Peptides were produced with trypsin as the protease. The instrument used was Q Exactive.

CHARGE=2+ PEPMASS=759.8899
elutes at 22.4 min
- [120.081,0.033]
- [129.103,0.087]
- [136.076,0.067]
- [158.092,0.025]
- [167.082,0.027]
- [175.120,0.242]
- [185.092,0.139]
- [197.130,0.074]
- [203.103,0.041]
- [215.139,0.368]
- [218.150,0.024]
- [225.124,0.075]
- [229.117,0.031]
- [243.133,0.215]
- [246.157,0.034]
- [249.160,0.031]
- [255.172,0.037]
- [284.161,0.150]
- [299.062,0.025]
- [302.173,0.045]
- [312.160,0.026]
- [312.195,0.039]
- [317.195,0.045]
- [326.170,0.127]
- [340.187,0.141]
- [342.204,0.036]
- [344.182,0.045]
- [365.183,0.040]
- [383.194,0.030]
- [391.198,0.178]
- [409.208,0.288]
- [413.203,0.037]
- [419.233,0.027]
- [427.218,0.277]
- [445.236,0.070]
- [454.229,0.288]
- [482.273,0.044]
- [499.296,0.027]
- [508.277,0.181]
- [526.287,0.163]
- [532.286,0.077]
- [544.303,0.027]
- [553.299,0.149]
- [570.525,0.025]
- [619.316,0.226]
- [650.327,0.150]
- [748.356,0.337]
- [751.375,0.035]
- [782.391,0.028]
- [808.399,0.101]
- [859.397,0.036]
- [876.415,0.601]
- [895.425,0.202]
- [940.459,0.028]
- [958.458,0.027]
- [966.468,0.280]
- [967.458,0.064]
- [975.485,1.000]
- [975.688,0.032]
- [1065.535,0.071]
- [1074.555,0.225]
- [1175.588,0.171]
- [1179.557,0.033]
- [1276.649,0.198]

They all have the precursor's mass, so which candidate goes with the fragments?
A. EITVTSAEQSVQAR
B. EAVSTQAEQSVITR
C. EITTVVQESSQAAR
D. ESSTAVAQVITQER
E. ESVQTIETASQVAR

The peptide is EITTVVQESSQAAR (C). The matched b and y ions number 9 for A, 1 for B, 15 for C, 1 for D and 2 for E.

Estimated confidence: 0.99
Interpreted peaks:
158.092 y1-NH3
175.120 y1
185.092 internal-TT-H2O
203.103 internal-TT
215.139 a2
225.124 b2-H2O
243.133 b2
246.157 y2
284.161 internal-TTV-H2O
302.173 internal-TTV
317.195 y3
326.170 b3-H2O
344.182 b3
427.218 b4-H2O
445.236 b4
526.287 b5-H2O
532.286 y5
544.303 b5
619.316 y6
748.356 y7
751.375 prec-NH3²⁺
859.397 y8-NH3
876.415 y8
958.458 y9-NH3
975.485 y9
1074.555 y10
1175.588 y11
1276.649 y12